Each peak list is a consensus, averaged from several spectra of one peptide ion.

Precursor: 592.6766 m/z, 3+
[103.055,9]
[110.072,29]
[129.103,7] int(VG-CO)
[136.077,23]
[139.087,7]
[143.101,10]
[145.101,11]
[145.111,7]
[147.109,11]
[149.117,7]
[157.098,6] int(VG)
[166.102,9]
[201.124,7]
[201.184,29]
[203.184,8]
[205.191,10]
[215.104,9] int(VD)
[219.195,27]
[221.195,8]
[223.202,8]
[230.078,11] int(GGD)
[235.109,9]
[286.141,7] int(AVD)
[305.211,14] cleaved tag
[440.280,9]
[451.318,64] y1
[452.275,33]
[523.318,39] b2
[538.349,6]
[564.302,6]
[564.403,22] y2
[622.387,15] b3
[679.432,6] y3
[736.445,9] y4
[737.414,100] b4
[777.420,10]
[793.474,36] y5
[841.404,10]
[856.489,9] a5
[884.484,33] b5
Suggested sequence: (+304.21)-FAVDFVGGDLK(+304.21) - 0.99
Modifications: an iTRAQ 8-plex tag on the N-terminus and an iTRAQ 8-plex tag on K11 | Elemental formula: C69[13C]14H130N18[15N]2O22 | Calculated mass: 1775.0079 Da | Explained intensity: 56% | Species: Escherichia coli | Order taken from the database: F1-A2

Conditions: Organism(s): Escherichia coli. For these spectra the fragmentation method was HCD.